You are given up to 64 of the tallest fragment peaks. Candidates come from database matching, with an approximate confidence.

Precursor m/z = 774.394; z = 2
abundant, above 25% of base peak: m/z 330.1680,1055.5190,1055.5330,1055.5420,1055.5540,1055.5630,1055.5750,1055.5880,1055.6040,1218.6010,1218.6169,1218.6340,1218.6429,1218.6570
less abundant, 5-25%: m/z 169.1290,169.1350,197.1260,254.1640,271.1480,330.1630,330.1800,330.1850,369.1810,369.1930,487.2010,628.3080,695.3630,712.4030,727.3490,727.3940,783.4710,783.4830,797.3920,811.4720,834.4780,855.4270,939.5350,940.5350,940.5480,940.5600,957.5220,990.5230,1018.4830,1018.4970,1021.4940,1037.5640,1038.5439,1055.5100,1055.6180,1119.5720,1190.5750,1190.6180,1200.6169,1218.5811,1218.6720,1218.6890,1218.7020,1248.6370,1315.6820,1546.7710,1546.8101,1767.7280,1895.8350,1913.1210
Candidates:
1. SIQVRQVEDYPVD 99%
PTMs: none | Formula: C67H106N18O24 | Monoisotopic mass: 1546.7627 Da | Organism: Homo sapiens | Order taken from the database: S1-Q6, V12-D13
Explained peaks: y3 (330.1680), b6 (712.4030), b7 (811.4720), b8 (940.5350), b9 (1055.5540), b10 (1218.6169), b11 (1315.6820), b6-NH3 (695.3630), b9-H2O (1037.5640), b9-NH3 (1038.5439), b10-H2O (1200.6169), a7 (783.4830), a10 (1190.6180)

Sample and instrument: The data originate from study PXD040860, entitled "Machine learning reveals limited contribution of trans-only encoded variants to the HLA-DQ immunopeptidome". Sample origin: Homo sapiens. Experimental condition: run type: fraction series; strain: IHW09063; material: HLA-homozygous B lymphoblastoid cells; medium: RPMI with 15% fetal bovine serum and sodium pyruvate; extract: HLA-DQ-bound peptides (SPVL3 antibody affinity eluate); fraction: RP-HPLC fraction 19. No protease was used to prepare these peptides. Instrument used: TripleTOF 5600.